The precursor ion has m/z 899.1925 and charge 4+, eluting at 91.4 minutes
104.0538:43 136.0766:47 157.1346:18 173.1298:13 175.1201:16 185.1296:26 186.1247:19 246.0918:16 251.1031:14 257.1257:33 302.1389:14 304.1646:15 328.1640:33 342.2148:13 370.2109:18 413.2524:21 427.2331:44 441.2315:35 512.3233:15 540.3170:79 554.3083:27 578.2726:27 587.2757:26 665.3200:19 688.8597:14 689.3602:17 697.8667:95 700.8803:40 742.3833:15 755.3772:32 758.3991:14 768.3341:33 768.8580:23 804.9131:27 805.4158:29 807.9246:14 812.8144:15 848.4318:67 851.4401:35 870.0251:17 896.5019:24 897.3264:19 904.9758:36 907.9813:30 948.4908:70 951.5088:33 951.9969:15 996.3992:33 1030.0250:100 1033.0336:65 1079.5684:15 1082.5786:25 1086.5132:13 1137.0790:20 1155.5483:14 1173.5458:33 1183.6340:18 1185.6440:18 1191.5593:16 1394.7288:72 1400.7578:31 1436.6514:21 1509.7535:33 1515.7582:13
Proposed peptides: {"IAGGAAVSDSSSTSMNVYSLSVDPNTWQTLLHER": "99%"}
Mods: none | From protein: Gasdermin-D (GSDMD, P57764) | Residues: 104-137 | Order taken from the database: I1-A2, G3-A5, A6-V7, S8-D9, S10-S14, M15-N16, P24-N25, Q28-L30, L31-H32
Interpreted peaks: 175.12: y1, 304.16: y2, 554.31: y4, 896.50: y7, 1082.58: y8, 1183.63: y9, 1394.73: y11, 697.87: y11^2+, 1509.75: y12, 755.38: y12^2+, 804.91: y13^2+, 848.43: y14^2+, 904.98: y15^2+, 948.49: y16^2+, 1030.03: y17^2+, 1079.57: y18^2+, 185.13: b2, 370.21: b5, 540.32: b7, 742.38: b9, 1191.56: b14, 1436.65: b16, 688.86: y11-18^2+, 689.36: y11-17^2+, 1086.51: b13-18, 1173.55: b14-18, 157.13: a2, 342.21: a5, 512.32: a7, 246.09: internal MN, 251.10: internal YS, 257.13: internal AGGA, 302.14: internal VSD, 104.05: M immonium, 136.08: Y immonium, 805.42: y13^2+ 13C

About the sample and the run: Taxon: Homo sapiens. Sample details: extract: whole proteome; method: triplex SILAC (light/medium/heavy), basic reversed-phase fractionation, Q Exactive; silac mix: light DMSO, medium lenalidomide 1 uM, heavy lenalidomide 10 uM; fraction: 22. Cleaved with trypsin. Dissociation method: HCD.